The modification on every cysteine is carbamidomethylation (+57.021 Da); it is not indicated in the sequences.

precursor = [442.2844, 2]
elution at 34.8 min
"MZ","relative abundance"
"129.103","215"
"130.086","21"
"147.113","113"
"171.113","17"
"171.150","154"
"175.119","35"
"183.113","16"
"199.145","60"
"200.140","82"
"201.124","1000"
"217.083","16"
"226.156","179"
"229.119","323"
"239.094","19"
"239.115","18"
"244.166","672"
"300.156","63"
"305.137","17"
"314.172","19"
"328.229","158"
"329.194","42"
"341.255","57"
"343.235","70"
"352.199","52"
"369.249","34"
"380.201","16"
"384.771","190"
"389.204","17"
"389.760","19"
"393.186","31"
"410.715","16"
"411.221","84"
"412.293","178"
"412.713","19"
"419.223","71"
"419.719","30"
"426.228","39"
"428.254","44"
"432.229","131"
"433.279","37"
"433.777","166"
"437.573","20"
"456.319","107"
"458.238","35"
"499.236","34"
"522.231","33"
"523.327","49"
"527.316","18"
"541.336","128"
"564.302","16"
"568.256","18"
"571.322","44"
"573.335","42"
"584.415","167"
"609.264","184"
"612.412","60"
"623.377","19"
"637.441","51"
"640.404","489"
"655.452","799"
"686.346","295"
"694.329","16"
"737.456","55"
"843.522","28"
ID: DIAKLVPK
Conf.: 0.99
Alternative assignments: none found
Modified residues: none
Chemical formula: C41H74N10O11
Theoretical neutral mass: 882.5539 Da
Mass error: +0.4 ppm
Backbone bonds with an ion: 7 of 7
Source protein: Cyclin-dependent kinases regulatory subunit 1 (CKS1B, P61024)
Position in protein: 27-34
Species: Homo sapiens
Measured neutral mass: 882.554 Da
Peak labels: {"129.103": "y1-H2O", "130.086": "y1-NH3", "147.113": "y1", "200.140": "int(AK)", "201.124": "a2", "226.156": "y2-H2O", "229.119": "b2", "244.166": "y2", "300.156": "b3", "328.229": "y6++", "341.255": "int(KLV)", "343.235": "y3", "384.771": "y7++", "411.221": "b4-NH3", "412.293": "int(AKLV)", "428.254": "b4", "433.279": "parent-H2O++", "433.777": "parent-NH3++", "456.319": "y4", "523.327": "b5-H2O", "541.336": "b5", "584.415": "y5", "612.412": "a6", "623.377": "b6-NH3", "640.404": "b6", "655.452": "y6", "737.456": "b7"}

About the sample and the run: The sample originates from Homo sapiens. The enzyme used for digestion was trypsin. Peptides were fragmented with HCD.